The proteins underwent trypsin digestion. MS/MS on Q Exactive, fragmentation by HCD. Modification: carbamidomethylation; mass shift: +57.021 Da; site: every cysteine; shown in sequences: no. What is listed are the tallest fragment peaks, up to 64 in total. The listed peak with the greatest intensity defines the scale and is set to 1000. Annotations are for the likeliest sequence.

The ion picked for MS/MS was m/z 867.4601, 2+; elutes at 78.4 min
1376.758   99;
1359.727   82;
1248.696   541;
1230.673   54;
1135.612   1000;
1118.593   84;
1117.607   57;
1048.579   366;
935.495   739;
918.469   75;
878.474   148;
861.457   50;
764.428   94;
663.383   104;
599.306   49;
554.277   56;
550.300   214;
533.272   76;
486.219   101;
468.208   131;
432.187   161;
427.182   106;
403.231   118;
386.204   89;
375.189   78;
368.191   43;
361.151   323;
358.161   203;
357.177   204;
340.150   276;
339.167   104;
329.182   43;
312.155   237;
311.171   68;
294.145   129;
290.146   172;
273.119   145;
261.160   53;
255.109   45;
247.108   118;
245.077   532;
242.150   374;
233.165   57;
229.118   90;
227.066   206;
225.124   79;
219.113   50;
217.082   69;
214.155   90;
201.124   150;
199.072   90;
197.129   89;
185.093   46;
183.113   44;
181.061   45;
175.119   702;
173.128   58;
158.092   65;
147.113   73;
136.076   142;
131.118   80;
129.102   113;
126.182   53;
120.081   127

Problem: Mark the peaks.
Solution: 175.119 (y1) | 290.146 (y2) | 403.231 (y3) | 550.300 (y4) | 663.383 (y5) | 764.428 (y6) | 878.474 (y7) | 935.495 (y8) | 1048.579 (y9) | 1135.612 (y10) | 1248.696 (y11) | 1376.758 (y12) | 245.077 (b2) | 358.161 (b3) | 486.219 (b4) | 599.306 (b5) | 158.092 (y1-NH3) | 273.119 (y2-NH3) | 386.204 (y3-NH3) | 533.272 (y4-NH3) | 918.469 (y8-NH3) | 1117.607 (y10-H2O) | 1118.593 (y10-NH3) | 1359.727 (y12-NH3) | 227.066 (b2-H2O) | 340.150 (b3-H2O) | 468.208 (b4-H2O) | 217.082 (a2) | 173.128 (internal LS-CO) | 183.113 (internal LS-H2O) | 201.124 (internal LS) | 214.155 (internal LQ-CO) | 229.118 (internal DL) | 233.165 (internal LF-CO) | 242.150 (internal LQ) | 261.160 (internal LF) | 311.171 (internal QLS-H2O) | 329.182 (internal QLS) | 357.177 (internal DLQ) | 120.081 (imm F)

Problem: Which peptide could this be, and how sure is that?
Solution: EDLQLSLGNTLFIDR
Match probability: 99%
Other candidates: none found

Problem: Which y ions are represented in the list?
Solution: y1, y2, y3, y4, y5, y6, y7, y8, y9, y10, y11 and y12.

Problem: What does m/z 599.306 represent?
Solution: The peak at m/z 599.306 is assigned to b5, which represents the first 5 residues (EDLQL), charge 1+.

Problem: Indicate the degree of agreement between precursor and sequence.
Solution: Error in ppm: +3.5 (calculated m/z 867.4571).